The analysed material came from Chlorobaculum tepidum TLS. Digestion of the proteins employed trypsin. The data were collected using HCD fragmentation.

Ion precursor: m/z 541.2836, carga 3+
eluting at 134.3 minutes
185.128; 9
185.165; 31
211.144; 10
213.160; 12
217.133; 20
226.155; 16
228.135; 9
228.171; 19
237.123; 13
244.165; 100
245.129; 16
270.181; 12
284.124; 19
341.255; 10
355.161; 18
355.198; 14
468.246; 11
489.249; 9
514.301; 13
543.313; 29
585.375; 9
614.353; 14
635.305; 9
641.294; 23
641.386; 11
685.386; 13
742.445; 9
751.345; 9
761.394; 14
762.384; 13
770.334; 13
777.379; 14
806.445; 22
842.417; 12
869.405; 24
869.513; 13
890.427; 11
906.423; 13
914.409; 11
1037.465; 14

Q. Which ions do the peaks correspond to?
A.
  244.165 y2
  543.313 y5
  777.379 y7
  906.423 y8
  1037.465 y9
  641.294 y11 2+
  228.171 b2
  341.255 b3
  585.375 b5
  226.155 y2-H2O
  355.198 y3-H2O
  211.144 b2-NH3
  489.249 int LPFM

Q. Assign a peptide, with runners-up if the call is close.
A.
  VKLPFMESM[Oxidation]GLEPK	85%
  VKLPFM[Oxidation]ESMGLEPK	15%

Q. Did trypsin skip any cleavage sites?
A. Yes, 1: after K2.